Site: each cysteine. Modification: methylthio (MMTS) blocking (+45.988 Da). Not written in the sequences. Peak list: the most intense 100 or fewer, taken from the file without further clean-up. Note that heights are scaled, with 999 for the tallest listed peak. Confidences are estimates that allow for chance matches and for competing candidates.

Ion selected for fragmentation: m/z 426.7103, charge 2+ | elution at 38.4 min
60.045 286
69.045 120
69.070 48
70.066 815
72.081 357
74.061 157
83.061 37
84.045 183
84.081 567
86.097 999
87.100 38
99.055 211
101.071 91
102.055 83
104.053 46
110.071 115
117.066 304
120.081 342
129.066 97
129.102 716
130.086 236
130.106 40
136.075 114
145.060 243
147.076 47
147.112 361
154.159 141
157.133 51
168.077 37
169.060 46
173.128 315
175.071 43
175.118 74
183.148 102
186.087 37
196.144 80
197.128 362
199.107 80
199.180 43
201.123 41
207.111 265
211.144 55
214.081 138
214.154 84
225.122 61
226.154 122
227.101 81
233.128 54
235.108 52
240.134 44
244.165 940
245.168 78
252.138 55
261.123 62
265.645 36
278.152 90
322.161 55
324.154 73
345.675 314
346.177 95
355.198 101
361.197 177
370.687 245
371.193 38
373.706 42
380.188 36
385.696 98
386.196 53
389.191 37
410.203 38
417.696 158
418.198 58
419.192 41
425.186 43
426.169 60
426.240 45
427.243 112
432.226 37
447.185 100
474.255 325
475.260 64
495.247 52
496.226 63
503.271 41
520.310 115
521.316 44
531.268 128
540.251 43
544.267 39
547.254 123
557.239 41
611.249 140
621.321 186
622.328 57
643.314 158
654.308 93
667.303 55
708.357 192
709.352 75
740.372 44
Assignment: GSSFTEPK (99%)
Modifications: none | Formula: C37H57N9O14 | Intensity explained: 48% | Backbone bonds with an ion: 5 of 7 | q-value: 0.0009 | Protein's organism: Saccharomyces cerevisiae | Residues whose order the peaks leave open: G1-S2, T5-E6
Fragment ions:
147.11  y1
244.17  y2
474.26  y4
621.32  y5
708.36  y6
145.06  b2
129.10  y1-H2O
130.09  y1-NH3
226.15  y2-H2O
355.20  y3-H2O
345.68  y6-H2O++
389.19  y7-H2O++
214.08  b3-H2O
117.07  a2
60.05  imm. S
70.07  imm. P
74.06  imm. T
84.05  imm. E-H2O
84.08  imm. K-NH3
102.06  imm. E
120.08  imm. F
130.11  y1-H2O isotope
245.17  y2 isotope
346.18  y6-H2O++ isotope
475.26  y4 isotope
622.33  y5 isotope

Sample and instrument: The sample material stems from Saccharomyces cerevisiae. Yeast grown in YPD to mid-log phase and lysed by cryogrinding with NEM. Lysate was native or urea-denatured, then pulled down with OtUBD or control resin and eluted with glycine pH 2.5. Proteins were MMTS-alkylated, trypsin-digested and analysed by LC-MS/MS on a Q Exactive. Recorded for this sample: material: whole cell lysate, affinity pulldown eluate; medium: YPD; time: mid-exponential phase. Protease: trypsin. Tandem mass spectra were obtained on Q Exactive.